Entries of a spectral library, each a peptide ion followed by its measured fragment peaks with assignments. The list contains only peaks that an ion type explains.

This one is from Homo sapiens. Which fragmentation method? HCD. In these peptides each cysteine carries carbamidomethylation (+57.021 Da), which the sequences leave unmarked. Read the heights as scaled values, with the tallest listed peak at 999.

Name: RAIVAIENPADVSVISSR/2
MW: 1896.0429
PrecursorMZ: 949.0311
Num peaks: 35
112.088 41 immonium R-NH3
157.109 80 y(1)-H2O
158.093 25 y(1)-NH3
175.119 157 y(1)
211.120 26 b(2)-NH3
228.145 18 b(2)
245.125 47 y(2)-NH3
282.181 22 int(SVI-H2O)
284.126 33 int(PAD)
300.192 21 int(SVI)
324.204 26 b(3)-NH3
332.157 46 y(3)-NH3
349.184 37 y(3)
423.276 22 b(4)-NH3
440.299 37 b(4)
445.238 22 y(4)-NH3
462.269 39 y(4)
494.307 37 b(5)-NH3
511.336 45 b(5)
624.419 38 b(6)
648.371 36 y(6)
736.438 35 b(7)-NH3
747.437 999 y(7)
753.464 282 b(7)
867.507 189 b(8)
940.518 138 p-NH3^2
1030.556 110 y(10)
1133.592 36 b(11)-NH3
1144.592 154 y(11)
1150.624 739 b(11)
1386.722 34 y(13)
1435.796 41 b(14)
1556.823 37 y(15)
1722.929 32 b(17)
1740.964 87 y(17)
Assignment confidence: very high

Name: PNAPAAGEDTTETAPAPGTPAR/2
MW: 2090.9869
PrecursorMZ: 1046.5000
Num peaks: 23
141.103 30 int(AP-CO)
169.097 24 int(AP)
175.119 26 y(1)
212.102 195 b(2)
240.133 43 int(APA)
266.148 118 int(PAP)
283.141 233 b(3)
343.208 135 y(3)
426.197 42 int(PAAGE)
522.266 61 b(6)
598.329 410 y(6)
766.420 999 y(8)
837.451 160 y(9)
905.431 240 y(19)^2
938.498 171 y(10)
940.948 56 y(20)^2
1037.984 117 p-NH3^2
1067.543 110 y(11)
1168.591 67 y(12)
1269.637 136 y(13)
1384.671 52 y(14)
1570.716 208 y(16)
1809.845 127 y(19)
Assignment confidence: very high

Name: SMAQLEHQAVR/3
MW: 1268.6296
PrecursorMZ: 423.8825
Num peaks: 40
110.071 111 immonium H
158.092 28 y(1)-NH3
175.119 259 y(1)
191.085 932 a(2)
200.103 609 int(AQ)
215.138 29 int(LE-CO)
219.079 274 b(2)
243.133 43 int(LE)
249.098 44 int(EH-H2O)
266.125 43 int(HQ)
267.107 34 int(EH)
274.186 73 y(2)
290.116 30 b(3)
305.674 329 y(5)^2
313.186 127 int(AQL)
331.141 40 int(MAQ)
345.224 237 y(3)
361.189 90 y(6)-H2O^2
370.195 75 y(6)^2
426.737 326 y(7)^2
442.226 30 int(AQLE)
455.272 29 y(4)-H2O
456.256 52 y(4)-NH3
473.284 421 y(4)
481.761 322 y(8)-H2O^2
482.255 511 y(8)-NH3^2
490.767 99 y(8)^2
508.251 35 int(QLEH)
517.280 41 y(9)-H2O^2
517.773 64 y(9)-NH3^2
526.285 999 y(9)^2
591.804 85 y(10)^2
593.317 31 y(5)-NH3
610.341 724 y(5)
721.373 48 y(6)-H2O
722.364 27 y(6)-NH3
739.383 656 y(6)
835.444 43 y(7)-NH3
852.467 812 y(7)
980.522 35 y(8)
Assignment confidence: very high